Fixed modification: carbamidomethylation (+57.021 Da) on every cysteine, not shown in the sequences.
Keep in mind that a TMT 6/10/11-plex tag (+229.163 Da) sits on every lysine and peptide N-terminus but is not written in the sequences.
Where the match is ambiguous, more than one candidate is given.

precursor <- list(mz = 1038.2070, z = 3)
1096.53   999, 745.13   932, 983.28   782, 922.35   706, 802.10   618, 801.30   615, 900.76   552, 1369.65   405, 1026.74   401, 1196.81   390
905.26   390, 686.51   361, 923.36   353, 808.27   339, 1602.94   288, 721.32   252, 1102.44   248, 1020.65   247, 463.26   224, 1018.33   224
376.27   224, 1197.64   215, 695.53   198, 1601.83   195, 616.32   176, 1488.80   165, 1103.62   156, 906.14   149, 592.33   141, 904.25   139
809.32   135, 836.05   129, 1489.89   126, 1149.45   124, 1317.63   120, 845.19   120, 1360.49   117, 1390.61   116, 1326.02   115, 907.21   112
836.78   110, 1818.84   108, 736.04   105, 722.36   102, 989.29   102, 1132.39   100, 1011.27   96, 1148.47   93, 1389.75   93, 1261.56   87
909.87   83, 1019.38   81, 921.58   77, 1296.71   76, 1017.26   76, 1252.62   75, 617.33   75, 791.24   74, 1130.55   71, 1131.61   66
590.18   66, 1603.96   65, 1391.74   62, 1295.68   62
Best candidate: VTGEPEM(+15.99)IGTEVISEFLINSEESK
Probability: 99%
Modifications: oxidation on M7
Chemical formula: C130[13C]8H224N28[15N]2O48S
Calculated monoisotopic mass: 3111.5939 Da
Precursor error: +1.7 ppm
Explained intensity: 70%
Fragment annotation:
y1+ 376.27
y2+ 463.26
y3+ 592.33
b4+ 616.32
b4+ isotope 617.33
b11++ or b5-H2O+ 695.53
y4+ 721.32
y4+ isotope 722.36
b12-H2O++ 736.04
b12++ 745.13
y5-NH3+ 791.24
b13++ 801.30
y5+ 808.27
y5+ isotope 809.32
b14-H2O++ 836.05
b14++ 845.19
b15-H2O++ 900.76
y6-H2O+ 904.25
b15++ 909.87
y6+ 922.35
y6+ isotope 923.36
b16++ 983.28
b7+ 989.29
y7-NH3+ 1018.33
y7-NH3+ isotope 1019.38
b18++ 1096.53
b8+ 1102.44
b8+ isotope 1103.62
y8-H2O+ 1130.55
y8+ 1148.47
b20++ 1196.81
b21++ 1261.56
y9+ 1295.68
b22++ 1326.02
b23++ 1369.65
b11+ 1389.75
b12+ 1488.80
b12+ isotope 1489.89
b13+ 1601.83

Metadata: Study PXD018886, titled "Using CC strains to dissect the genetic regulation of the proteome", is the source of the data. Origin (species): Mus musculus. Experimental condition: material: liver; strain: Collaborative Cross inbred strains (mixed); mixed: 10 Collaborative Cross mice of both sexes plus pooled reference channel. Proteins were cut into peptides with trypsin. The peptide ions were fragmented by CID; the mass spectrometer was Orbitrap Fusion Lumos. Expect fragment mass errors of up to 0.5 m/z.